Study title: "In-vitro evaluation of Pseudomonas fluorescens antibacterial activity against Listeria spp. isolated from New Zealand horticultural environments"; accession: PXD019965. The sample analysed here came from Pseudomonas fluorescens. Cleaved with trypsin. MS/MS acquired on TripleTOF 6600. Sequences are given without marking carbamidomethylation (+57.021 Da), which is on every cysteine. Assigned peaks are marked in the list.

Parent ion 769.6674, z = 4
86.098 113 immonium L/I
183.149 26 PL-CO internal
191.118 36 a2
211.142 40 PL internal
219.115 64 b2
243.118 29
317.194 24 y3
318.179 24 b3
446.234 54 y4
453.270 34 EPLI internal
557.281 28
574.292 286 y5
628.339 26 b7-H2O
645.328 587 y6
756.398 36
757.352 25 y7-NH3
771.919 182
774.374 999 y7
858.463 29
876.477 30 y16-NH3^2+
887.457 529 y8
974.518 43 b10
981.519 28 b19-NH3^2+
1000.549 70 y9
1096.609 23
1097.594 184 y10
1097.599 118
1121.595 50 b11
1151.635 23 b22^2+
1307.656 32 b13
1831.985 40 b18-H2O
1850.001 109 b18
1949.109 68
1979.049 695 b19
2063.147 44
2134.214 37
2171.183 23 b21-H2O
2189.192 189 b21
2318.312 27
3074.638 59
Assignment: AFVAASVEKAFADKLTTVEPLIEAQEAAR [very strong]
PTMs: none
Formula: C138H223N35O44
Mass error: +3.8 ppm
Bond coverage: 14 of 28
Protein match: Elongation factor Ts (tsf, A0A120FY44)
Protein positions: 91-119
Species: Pseudomonas fluorescens
Observed mass: 3074.640 Da
Residues the ladder does not order: A1-F2, A4-A10, A12-D13, K14-V18, A27-R29